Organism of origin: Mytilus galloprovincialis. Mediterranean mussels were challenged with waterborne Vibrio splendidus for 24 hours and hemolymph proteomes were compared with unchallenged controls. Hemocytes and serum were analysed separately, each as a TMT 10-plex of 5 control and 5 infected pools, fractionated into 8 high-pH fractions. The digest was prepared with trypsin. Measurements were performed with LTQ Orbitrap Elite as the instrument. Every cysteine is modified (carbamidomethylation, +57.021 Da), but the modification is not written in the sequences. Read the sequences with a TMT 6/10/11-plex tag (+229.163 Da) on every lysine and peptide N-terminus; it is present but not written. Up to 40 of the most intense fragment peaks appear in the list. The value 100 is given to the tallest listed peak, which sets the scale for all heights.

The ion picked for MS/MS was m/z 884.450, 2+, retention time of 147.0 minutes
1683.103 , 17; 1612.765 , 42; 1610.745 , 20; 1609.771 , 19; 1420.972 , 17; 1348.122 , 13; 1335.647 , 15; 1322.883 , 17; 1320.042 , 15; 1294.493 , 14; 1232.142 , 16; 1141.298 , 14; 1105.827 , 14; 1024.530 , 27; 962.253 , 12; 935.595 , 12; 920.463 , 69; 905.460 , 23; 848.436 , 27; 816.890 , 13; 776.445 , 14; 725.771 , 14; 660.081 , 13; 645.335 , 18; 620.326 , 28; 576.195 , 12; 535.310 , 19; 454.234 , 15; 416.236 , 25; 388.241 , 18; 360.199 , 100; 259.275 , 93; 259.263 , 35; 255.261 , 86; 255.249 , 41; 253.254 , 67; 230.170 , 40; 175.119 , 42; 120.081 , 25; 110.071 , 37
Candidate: GEFGLDGFAGLDGQR, 99%
Modified residues: only the fixed ones
Matched intensity: 39%
Source protein: Collagen, type IV, alpha (MGAL_10B012425, A0A8B6CMT7)
Protein positions: 1128-1142
Taxon: Mytilus galloprovincialis
Observed mass: 1766.885 Da
Peak identities:
1683.103 , 17 (?); 1612.765 , 42 (?); 1610.745 , 20 (?); 1609.771 , 19 (?); 1420.972 , 17 (?); 1348.122 , 13 (?); 1335.647 , 15 (y13-NH3); 1322.883 , 17 (?); 1320.042 , 15 (?); 1294.493 , 14 (?); 1232.142 , 16 (?); 1141.298 , 14 (?); 1105.827 , 14 (?); 1024.530 , 27 (?); 962.253 , 12 (?); 935.595 , 12 (?); 920.463 , 69 (y9); 905.460 , 23 (b7); 848.436 , 27 (b6); 816.890 , 13 (?); 776.445 , 14 (?); 725.771 , 14 (?); 660.081 , 13 (?); 645.335 , 18 (y6); 620.326 , 28 (b4); 576.195 , 12 (?); 535.310 , 19 (a3); 454.234 , 15 (?); 416.236 , 25 (b2); 388.241 , 18 (a2); 360.199 , 100 (y3); 259.275 , 93 (?); 259.263 , 35 (?); 255.261 , 86 (?); 255.249 , 41 (?); 253.254 , 67 (?); 230.170 , 40 (whole tag); 175.119 , 42 (y1); 120.081 , 25 (Imm-F); 110.071 , 37 (?)